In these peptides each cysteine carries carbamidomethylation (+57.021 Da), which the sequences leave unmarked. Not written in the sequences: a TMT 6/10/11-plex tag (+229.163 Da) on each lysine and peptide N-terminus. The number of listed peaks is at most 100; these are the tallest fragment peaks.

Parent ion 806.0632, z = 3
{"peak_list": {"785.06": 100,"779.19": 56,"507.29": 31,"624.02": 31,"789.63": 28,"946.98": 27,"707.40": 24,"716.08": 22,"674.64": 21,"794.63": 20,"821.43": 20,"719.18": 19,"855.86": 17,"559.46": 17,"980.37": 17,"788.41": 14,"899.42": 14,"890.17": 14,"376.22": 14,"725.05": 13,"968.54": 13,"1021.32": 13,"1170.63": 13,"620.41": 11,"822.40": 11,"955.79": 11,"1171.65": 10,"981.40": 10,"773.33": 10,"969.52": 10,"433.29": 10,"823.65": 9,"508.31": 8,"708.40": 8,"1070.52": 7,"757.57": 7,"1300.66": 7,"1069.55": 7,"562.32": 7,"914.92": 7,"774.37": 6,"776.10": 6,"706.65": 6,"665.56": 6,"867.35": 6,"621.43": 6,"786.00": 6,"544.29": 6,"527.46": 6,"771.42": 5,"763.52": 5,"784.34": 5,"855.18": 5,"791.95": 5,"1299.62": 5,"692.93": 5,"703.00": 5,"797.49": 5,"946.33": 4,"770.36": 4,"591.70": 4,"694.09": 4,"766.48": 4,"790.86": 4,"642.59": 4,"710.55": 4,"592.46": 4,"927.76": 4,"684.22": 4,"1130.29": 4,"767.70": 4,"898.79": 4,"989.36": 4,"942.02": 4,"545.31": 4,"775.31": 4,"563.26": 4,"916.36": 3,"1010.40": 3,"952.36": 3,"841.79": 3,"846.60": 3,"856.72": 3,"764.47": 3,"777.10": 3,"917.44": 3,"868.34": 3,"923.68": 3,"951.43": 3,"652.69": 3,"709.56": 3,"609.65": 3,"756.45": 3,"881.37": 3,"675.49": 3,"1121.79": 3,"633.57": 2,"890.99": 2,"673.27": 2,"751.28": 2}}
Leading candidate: GM(ox)ESCGIHETTFNSIMK (almost certain)
Modifications: oxidation on M2 | Chemical formula: C96[13C]8H168N24[15N]2O33S3 | Calculated monoisotopic mass: 2415.1638 Da | Bonds covered: 11 of 16 | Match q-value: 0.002 | Specificity: one end was not made by the enzyme | Order taken from the database: G1-G6
Assigned peaks: 376.22 y1 +K, 507.29 y2 +M, 620.41 y3 +I, 707.40 y4 +S, 821.43 y5 +N, 968.54 y6 +F, 1069.55 y7 +T, 1170.63 y8 +T, 1299.62 y9 +E, 719.18 y10^2 +H, 867.35 b6, 980.37 b7 +I, 559.46 b8^2 +H, 624.02 b9^2 +E, 674.64 b10^2 +T, 725.05 b11^2 +T, 855.86 b13^2 +FN, 955.79 b15^2 +SI, 1021.32 b16^2 +M, 508.31 y2+i, 621.43 y3+i, 708.40 y4+i, 822.40 y5+i, 868.34 b6+i, 969.52 y6+i, 981.40 b7+i, 1171.65 y8+i

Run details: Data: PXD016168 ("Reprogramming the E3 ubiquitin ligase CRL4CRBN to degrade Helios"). The material is from Homo sapiens. Experimental condition: run type: fraction series; strain: Jurkat; material: cells; health: T-cell acute lymphoblastic leukemia cell line; time: 4 hours; tmt channels: vehicle (DMSO) x3, ALV1 1 µM, ALV2 1 µM; fraction: 1. Cleavage enzyme: trypsin. Tandem mass spectra were obtained on Orbitrap Fusion Lumos by means of CID fragmentation. Fragment m/z values are accurate only to about 0.5.